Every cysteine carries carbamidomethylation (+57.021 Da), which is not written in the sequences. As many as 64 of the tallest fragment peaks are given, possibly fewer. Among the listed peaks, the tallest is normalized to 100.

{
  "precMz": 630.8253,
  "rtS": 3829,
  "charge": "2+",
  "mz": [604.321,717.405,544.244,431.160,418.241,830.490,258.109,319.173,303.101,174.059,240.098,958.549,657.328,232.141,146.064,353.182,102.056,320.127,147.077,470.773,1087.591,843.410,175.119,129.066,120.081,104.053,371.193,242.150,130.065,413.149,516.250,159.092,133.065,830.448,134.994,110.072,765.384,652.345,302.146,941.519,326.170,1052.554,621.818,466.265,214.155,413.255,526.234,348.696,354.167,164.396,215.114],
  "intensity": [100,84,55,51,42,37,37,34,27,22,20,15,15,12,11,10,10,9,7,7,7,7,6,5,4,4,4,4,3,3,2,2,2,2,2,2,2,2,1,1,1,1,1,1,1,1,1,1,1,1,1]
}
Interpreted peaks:
* 175.119 = y1
* 232.141 = y2
* 319.173 = y3
* 418.241 = y4
* 604.321 = y5
* 717.405 = y6
* 830.490 = y7
* 958.549 = y8
* 1087.591 = y9
* 174.059 = b1
* 303.101 = b2
* 431.160 = b3
* 544.244 = b4
* 657.328 = b5
* 843.410 = b6
* 215.114 = y2-NH3
* 302.146 = y3-NH3
* 941.519 = y8-NH3
* 470.773 = y8-H2O 2+
* 413.149 = b3-H2O
* 526.234 = b4-H2O
* 146.064 = a1
* 516.250 = a4
* 621.818 = p-H2O 2+
* 214.155 = internal QL-CO
* 240.098 = internal EQ-H2O
* 242.150 = internal QL
* 258.109 = internal EQ
* 353.182 = internal EQL-H2O
* 371.193 = internal EQL
* 413.255 = internal LLW
* 102.056 = imm. E
* 104.053 = imm. M
* 159.092 = imm. W
Interpretation: (ac)-MEQLLWVSGR
Posterior probability: 0.99
Mods: acetylation on the N-terminus
Formula: C56H89N15O16S
Calculated mass: 1259.6332 Da
Error: +2.2 ppm
Explained intensity: 93%
Protein: Sialidase-1 (NEU1, Q99519)
Residues: 60-69
Organism: Homo sapiens
Precursor neutral mass: 1259.636 Da
Residues the ladder does not order: none

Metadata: The biological material was derived from Homo sapiens. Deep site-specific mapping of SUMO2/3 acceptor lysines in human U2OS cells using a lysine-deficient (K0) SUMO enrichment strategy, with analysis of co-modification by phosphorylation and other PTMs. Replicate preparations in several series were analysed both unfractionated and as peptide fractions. Recorded for this sample: strain: U2OS; material: cells; method: Q Exactive HF; fraction: F5. For these spectra the fragmentation method was HCD.